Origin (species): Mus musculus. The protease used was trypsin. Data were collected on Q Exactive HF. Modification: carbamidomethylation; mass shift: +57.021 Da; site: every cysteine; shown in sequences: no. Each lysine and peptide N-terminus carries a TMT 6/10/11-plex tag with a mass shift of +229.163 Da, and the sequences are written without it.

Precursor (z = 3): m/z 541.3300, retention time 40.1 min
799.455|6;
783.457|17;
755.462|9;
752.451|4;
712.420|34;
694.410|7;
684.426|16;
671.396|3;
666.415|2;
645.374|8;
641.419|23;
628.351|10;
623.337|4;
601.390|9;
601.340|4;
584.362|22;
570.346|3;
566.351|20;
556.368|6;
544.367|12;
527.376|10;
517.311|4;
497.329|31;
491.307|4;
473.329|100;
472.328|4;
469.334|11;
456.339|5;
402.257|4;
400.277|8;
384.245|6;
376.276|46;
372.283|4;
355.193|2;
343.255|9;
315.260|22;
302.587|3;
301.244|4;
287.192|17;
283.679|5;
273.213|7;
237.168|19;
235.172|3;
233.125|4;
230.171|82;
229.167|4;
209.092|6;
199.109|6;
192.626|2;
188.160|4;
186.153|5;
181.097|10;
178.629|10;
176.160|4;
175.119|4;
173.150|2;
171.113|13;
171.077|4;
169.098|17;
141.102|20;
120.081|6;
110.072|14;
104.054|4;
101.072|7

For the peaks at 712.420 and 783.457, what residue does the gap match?
The gap is 71.037, which matches alanine (A), residue mass 71.037.

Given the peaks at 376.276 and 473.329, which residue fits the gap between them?
The spacing comes out at 97.053. That corresponds to proline (P), residue mass 97.053.

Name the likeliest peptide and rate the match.
GPLSQAPTPAPK (prob. 99%)

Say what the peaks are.
101.07 (imm. Q), 141.10 (int. AP-CO), 169.10 (int. AP), 171.11 (int. PT-CO), 181.10 (int. PT-H2O), 199.11 (int. PT), 230.17 (cleaved tag), 237.17 (y2++), 287.19 (b1), 376.28 (y1), 384.25 (b2), 469.33 (a3), 473.33 (y2), 497.33 (b3), 544.37 (y3), 556.37 (a4), 566.35 (b4-H2O), 584.36 (b4), 641.42 (y4), 684.43 (a5), 694.41 (b5-H2O), 712.42 (b5), 755.46 (a6), 783.46 (b6)

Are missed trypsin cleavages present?
Missed sites: 0.

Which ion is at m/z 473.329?
The ion at m/z 473.329 is y2, corresponding to the last 2 residues (PK), charge 1+.

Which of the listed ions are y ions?
y1, y2, y3 and y4.

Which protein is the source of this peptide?
Zyxin (Zyx, Q62523), residues 245 to 256.